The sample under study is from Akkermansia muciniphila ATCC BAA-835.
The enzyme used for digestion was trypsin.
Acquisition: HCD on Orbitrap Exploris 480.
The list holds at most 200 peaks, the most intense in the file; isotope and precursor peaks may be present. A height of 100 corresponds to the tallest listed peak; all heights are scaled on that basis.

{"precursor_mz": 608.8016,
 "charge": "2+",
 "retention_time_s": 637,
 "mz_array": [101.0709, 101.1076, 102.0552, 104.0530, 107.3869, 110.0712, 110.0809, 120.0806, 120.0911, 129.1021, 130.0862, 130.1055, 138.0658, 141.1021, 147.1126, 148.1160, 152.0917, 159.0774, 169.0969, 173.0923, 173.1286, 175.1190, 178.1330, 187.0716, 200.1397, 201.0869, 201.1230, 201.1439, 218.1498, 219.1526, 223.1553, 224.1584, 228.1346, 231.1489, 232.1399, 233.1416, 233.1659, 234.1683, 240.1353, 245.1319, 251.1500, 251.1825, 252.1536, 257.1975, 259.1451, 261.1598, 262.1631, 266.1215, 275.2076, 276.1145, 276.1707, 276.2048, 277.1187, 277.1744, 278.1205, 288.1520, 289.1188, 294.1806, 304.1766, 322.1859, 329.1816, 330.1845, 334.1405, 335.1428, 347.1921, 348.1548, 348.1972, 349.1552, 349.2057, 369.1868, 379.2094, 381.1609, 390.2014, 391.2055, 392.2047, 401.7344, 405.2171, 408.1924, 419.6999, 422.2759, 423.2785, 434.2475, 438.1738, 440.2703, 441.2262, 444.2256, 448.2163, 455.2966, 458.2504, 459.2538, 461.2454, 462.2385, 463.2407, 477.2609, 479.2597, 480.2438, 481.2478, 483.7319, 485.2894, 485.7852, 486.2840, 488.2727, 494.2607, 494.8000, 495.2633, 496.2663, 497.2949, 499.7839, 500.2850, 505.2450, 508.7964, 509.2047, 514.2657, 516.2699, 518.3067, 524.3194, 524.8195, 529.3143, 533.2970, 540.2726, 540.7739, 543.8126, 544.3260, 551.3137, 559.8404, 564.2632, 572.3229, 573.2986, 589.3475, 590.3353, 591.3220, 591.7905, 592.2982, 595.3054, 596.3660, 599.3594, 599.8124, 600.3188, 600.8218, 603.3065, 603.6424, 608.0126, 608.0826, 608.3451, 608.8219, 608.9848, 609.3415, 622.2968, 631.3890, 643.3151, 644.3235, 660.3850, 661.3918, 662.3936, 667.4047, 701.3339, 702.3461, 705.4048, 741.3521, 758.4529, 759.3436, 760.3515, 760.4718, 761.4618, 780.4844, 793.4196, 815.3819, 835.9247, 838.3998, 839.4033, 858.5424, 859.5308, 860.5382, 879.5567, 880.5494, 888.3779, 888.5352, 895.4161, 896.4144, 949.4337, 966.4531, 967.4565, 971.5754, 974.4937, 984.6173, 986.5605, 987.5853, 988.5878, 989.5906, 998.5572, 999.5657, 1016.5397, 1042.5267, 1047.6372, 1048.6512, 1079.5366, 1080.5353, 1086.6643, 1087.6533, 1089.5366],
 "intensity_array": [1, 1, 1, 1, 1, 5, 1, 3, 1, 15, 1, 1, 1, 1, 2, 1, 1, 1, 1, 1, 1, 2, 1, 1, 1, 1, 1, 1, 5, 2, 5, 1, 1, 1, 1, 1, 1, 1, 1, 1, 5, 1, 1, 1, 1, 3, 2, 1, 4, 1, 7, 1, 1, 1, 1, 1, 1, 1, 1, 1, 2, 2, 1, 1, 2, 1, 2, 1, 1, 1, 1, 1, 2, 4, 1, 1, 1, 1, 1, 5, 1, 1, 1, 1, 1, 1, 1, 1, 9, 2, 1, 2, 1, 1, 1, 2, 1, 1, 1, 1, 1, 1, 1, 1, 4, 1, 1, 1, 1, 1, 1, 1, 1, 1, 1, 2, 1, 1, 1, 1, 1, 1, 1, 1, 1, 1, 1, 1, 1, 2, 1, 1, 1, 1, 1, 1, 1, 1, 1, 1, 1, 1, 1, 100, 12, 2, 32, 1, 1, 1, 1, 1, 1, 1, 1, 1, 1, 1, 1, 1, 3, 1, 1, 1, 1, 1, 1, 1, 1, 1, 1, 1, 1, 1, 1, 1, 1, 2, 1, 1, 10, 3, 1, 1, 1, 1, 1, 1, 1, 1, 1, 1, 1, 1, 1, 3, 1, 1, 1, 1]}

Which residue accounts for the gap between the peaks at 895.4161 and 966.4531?
The residue matching the gap of 71.0370 is alanine (A), residue mass 71.0371.

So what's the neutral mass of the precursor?
Evaluating 2 × (m/z − 1.00728) gives 1215.589 Da.

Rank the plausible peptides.
HLAGHQDPWR, probability 0.99

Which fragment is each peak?
101.0709 is imm Q; 110.0712 is imm H; 175.1190 is y1; 223.1553 is a2; 224.1584 is a2 M+1; 251.1500 is b2; 252.1536 is b2 M+1; 304.1766 is b3-H2O; 322.1859 is b3; 379.2094 is b4; 419.6999 is y6 2+; 438.1738 is GHQD internal; 441.2262 is y3-NH3; 448.2163 is y7 2+; 458.2504 is y3; 459.2538 is y3 M+1; 483.7319 is y8 2+; 488.2727 is a5; 516.2699 is b5; 540.2726 is y9 2+; 540.7739 is y9 2+ M+1; 644.3235 is b6; 701.3339 is y5; 741.3521 is b7-H2O; 759.3436 is b7; 760.3515 is b7 M+1; 838.3998 is y6; 839.4033 is y6 M+1; 895.4161 is y7; 896.4144 is y7 M+1; 949.4337 is y8-NH3; 966.4531 is y8; 967.4565 is y8 M+1; 1079.5366 is y9; 1080.5353 is y9 M+1

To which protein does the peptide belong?
3'-5' exonuclease (Amuc_0573, B2UPD3), residues 189 to 198.

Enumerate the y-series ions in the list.
y1, y3, y5, y6, y7, y8 and y9.